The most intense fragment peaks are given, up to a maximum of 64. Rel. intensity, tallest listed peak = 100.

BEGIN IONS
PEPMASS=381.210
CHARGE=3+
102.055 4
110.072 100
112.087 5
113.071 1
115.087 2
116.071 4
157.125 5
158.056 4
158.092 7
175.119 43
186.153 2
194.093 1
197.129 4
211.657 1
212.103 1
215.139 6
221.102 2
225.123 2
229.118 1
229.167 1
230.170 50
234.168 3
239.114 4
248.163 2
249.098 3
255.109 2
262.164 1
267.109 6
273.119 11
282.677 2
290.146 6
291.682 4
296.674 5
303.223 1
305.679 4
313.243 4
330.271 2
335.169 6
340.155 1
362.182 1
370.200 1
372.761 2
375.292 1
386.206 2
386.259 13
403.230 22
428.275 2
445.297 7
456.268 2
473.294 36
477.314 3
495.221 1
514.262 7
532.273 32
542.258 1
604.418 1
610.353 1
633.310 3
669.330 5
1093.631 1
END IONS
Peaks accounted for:
y1 175.119
y2 290.146
y3 403.230
y4 532.273
y5 669.330
y5 2+ 335.169
b2 473.294
b3 610.353
b3 2+ 305.679
b4 2+ 370.200
y1-NH3 158.092
y2-NH3 273.119
y3-NH3 386.206
y4-H2O 514.262
b2-NH3 456.268
b3-H2O 2+ 296.674
a2 445.297
int ID 229.118
int HE-CO 239.114
int HE-H2O 249.098
int HE 267.109
int HEID 495.221
imm(E) 102.055
imm(H) 110.072
imm(R-NH3) 112.087
cleaved tag 230.170
Sequence: DK[TMT6plex]HEIDR
Posterior probability: 98%
Molecular formula: C45[13C]4H81N14[15N]O16 | Theoretical neutral mass: 1140.6090 Da | Neutral mass: 1140.608 Da

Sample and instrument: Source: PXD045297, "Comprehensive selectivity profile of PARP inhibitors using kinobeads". Taxon: Homo sapiens. Recorded for this sample: material: lysate mix of HEK293, K-562, HepG2 cells and placenta; method: kinobeads pull-down, TMT labelled. The protein sample was treated with trypsin for digestion.